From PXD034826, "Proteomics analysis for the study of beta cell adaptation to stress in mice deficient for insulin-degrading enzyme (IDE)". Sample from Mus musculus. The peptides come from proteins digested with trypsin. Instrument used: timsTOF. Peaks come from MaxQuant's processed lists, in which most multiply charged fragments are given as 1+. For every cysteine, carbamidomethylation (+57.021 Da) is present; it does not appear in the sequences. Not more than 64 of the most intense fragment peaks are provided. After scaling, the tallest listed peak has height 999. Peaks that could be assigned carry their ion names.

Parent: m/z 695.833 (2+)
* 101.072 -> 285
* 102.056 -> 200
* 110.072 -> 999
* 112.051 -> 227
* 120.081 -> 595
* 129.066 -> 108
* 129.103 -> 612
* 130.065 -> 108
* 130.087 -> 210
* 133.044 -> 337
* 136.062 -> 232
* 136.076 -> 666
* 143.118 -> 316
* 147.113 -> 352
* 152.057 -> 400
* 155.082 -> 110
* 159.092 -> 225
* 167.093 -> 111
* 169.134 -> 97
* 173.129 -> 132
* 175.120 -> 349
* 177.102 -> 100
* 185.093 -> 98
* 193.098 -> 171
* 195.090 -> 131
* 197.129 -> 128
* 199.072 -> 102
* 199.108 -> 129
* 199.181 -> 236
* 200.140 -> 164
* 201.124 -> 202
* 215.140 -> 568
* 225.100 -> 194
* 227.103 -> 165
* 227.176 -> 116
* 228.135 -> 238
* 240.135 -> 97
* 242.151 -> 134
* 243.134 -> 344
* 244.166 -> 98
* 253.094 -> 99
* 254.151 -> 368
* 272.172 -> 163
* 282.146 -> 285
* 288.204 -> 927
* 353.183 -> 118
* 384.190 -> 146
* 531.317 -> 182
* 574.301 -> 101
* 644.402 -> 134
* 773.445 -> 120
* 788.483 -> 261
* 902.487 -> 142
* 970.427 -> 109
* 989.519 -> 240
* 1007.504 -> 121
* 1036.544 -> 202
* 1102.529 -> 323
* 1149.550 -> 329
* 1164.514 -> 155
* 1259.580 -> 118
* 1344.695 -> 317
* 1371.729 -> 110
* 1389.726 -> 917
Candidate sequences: not identified